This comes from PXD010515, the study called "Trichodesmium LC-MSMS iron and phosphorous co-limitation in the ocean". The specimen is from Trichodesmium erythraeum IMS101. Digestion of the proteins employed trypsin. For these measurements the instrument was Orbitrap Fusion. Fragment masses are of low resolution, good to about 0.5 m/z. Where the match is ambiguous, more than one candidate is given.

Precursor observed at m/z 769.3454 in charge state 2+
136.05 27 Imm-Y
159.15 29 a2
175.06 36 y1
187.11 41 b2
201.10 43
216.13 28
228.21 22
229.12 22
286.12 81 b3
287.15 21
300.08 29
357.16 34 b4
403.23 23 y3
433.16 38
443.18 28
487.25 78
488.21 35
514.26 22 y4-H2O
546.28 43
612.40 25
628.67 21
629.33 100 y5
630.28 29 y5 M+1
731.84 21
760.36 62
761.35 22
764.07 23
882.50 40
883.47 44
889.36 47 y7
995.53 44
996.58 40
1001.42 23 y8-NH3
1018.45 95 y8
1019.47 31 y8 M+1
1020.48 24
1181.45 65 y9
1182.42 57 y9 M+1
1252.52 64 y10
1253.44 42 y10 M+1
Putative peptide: DAVAYEEMPELDR
Probability: 0.99
Mods: none | Elemental formula: C65H100N16O25S | Theoretical neutral mass: 1536.6766 Da | Neutral mass: 1536.676 Da